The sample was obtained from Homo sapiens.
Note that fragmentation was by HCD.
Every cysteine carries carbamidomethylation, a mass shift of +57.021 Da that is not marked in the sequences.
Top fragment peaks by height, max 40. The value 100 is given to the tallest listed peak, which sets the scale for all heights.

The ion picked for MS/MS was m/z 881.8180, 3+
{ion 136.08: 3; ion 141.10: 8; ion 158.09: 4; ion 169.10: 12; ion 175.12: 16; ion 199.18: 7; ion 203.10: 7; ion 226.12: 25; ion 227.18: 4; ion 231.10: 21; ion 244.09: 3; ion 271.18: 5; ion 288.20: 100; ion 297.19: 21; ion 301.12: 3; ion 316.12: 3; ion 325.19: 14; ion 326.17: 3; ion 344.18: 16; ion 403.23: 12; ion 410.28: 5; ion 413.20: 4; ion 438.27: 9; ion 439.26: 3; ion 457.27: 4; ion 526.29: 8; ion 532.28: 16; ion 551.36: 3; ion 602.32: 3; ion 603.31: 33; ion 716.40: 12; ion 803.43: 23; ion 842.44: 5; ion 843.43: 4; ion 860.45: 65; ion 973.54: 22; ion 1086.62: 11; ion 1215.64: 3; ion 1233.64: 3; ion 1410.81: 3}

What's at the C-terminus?
That is arginine (R).

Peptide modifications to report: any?
No modifications to list.

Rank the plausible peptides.
TELLYSLNEGLPAGVLIGSLAEDLR
Match probability: 99%

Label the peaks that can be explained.
175.12 y1 | 288.20 y2 | 403.23 y3 | 532.28 y4 | 603.31 y5 | 716.40 y6 | 803.43 y7 | 860.45 y8 | 973.54 y9 | 1086.62 y10 | 1410.81 y14 | 231.10 b2 | 344.18 b3 | 457.27 b4 | 1233.64 b11 | 158.09 y1-NH3 | 271.18 y2-NH3 | 842.44 y8-H2O | 843.43 y8-NH3 | 439.26 b4-H2O | 602.32 b5-H2O | 1215.64 b11-H2O | 203.10 a2 | 141.10 int. PA-CO | 169.10 int. PA | 199.18 int. LL-CO | 226.12 int. PAG | 227.18 int. LL | 244.09 int. NE | 301.12 int. NEG | 316.12 int. AED | 325.19 int. PAGV | 438.27 int. PAGVL | 551.36 int. PAGVLI | 136.08 Imm-Y

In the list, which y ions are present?
y1, y2, y3, y4, y5, y6, y7, y8, y9, y10 and y14.

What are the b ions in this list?
b2, b3, b4 and b11.

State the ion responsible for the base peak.
The peak at m/z 288.20 belongs to y2, i.e. the last 2 residues (LR), charge 1+.